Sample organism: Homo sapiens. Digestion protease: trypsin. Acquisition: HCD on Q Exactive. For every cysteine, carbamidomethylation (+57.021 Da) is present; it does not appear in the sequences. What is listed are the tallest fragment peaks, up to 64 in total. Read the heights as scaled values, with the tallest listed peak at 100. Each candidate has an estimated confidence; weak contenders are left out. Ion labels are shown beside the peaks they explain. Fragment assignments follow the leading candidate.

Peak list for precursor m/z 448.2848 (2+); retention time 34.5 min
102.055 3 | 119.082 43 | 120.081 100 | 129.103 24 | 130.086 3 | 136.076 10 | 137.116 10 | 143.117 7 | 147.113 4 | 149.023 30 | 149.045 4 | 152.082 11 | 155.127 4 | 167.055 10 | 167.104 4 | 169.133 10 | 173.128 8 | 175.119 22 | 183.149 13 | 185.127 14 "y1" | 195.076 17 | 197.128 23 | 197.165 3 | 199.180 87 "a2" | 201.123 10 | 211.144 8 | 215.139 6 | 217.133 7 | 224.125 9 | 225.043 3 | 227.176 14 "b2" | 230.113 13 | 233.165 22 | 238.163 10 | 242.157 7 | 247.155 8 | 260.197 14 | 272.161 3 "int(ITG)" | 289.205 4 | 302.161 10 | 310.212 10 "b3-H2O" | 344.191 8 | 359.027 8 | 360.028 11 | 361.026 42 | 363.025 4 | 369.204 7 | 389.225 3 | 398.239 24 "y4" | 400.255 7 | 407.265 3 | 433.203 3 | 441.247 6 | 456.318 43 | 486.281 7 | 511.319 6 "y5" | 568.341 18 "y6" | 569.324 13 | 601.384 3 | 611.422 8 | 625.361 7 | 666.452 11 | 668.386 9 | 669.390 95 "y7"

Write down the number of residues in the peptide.
The peptide has 9 residues.

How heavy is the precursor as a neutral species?
Multiplying (m/z − 1.00728) by 2 gives a neutral mass of 894.555 Da.

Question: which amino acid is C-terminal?
The residue is arginine (R).

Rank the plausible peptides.
LITGLGVGR(+10.01)
Probability: 0.99
Not ruled out: nothing close

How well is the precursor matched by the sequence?
The calculated m/z is 448.2836, so the error is +2.7 ppm.

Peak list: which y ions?
y1, y4, y5, y6 and y7.

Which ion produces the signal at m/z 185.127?
m/z 185.127 represents y1, namely the last residue (R), charge 1+.

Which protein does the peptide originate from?
Myb-binding protein 1A (MYBBP1A, Q9BQG0), residues 77 to 85.